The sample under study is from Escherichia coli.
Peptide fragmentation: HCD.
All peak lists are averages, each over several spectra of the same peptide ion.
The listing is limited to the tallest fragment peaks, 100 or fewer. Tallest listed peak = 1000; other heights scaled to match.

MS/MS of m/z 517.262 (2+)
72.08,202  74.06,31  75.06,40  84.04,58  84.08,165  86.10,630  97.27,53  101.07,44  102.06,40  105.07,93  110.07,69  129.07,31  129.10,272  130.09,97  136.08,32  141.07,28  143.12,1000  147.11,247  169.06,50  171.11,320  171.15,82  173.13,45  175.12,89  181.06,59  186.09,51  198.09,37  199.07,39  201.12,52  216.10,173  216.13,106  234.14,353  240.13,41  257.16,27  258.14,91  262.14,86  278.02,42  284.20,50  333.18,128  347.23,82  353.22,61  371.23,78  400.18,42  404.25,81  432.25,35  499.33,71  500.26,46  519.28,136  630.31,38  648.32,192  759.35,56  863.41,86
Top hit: GLSQESVADK
Reliability: firm
Bonds covered: 8 of 9
Interpreted peaks: 147.11: y1+, 262.14: y2+, 333.18: y3+, 432.25: y4+, 519.28: y5+, 648.32: y6+, 863.41: y8+, 171.11: b2+, 258.14: b3+, 129.10: y1-H2O+, 130.09: y1-NH3+, 630.31: y6-H2O+, 759.35: y7-NH3+, 240.13: b3-H2O+, 143.12: a2+, 173.13: int(LS-CO), 198.09: int(SQ-H2O), 201.12: int(LS), 216.10: int(SQ), 72.08: immonium V, 84.04: immonium E-H2O, 84.08: immonium K-NH3, 86.10: immonium L/I, 101.07: immonium Q, 102.06: immonium E